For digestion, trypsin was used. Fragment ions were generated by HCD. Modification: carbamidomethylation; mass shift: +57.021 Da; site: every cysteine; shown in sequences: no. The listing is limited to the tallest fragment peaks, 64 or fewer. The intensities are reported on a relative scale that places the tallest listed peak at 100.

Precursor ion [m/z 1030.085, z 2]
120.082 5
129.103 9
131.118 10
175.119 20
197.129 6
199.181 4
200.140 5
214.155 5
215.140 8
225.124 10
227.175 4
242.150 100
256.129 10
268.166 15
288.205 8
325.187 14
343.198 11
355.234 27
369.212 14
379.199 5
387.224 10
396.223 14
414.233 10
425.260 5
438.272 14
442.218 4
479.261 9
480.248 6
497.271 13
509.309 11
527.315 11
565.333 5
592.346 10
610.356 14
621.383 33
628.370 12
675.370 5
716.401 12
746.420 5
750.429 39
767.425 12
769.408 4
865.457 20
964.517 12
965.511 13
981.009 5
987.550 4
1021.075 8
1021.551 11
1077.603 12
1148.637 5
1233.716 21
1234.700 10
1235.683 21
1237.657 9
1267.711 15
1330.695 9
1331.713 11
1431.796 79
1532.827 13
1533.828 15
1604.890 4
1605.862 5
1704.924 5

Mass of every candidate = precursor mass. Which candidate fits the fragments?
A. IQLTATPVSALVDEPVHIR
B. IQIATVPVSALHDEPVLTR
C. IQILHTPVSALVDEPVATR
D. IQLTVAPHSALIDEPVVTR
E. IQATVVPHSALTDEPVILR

Answer: A
Matched b and y ions by option: 18 for A, 7 for B, 4 for C, 4 for D and 4 for E.

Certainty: secure
Assigned peaks: 175.119 y1 | 288.205 y2 | 425.260 y3 | 621.383 y5 | 750.429 y6 | 865.457 y7 | 964.517 y8 | 1077.603 y9 | 1148.637 y10 | 1235.683 y11 | 1431.796 y13 | 716.401 y13++ | 1532.827 y14 | 1704.924 y16 | 242.150 b2 | 355.234 b3 | 527.315 b5 | 628.370 b6 | 225.124 b2-NH3 | 438.272 b4-H2O | 509.309 b5-H2O | 610.356 b6-H2O | 965.511 b10-NH3 | 214.155 a2 | 1021.075 parent-H2O++ | 1021.551 parent-NH3++ | 197.129 int. PV | 215.140 int. LT | 325.187 int. QLT-H2O | 343.198 int. QLT | 369.212 int. ATPV | 387.224 int. LTAT | 414.233 int. QLTA | 1533.828 y14 isotope